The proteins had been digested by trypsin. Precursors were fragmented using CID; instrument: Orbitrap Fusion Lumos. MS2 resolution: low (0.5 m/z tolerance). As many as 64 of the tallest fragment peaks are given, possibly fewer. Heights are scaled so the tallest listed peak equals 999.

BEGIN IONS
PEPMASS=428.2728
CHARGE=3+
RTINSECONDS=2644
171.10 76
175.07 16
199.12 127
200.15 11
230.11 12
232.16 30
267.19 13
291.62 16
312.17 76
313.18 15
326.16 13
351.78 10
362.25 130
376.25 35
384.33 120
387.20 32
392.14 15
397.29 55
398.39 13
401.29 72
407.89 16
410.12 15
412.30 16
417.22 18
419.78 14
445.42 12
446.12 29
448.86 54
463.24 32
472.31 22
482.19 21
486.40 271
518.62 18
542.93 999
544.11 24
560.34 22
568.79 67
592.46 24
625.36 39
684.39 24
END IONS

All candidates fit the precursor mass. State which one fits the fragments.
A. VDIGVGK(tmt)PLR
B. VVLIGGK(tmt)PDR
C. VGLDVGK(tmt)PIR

B

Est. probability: 0.99
Peak annotations:
mz,ion
171.10,a2
199.12,b2
312.17,b3
362.25,y8+++
387.20,y3
397.29,a4
401.29,y5++
448.86,b7++
482.19,b5
486.40,y7++
542.93,y8++
592.46,y9++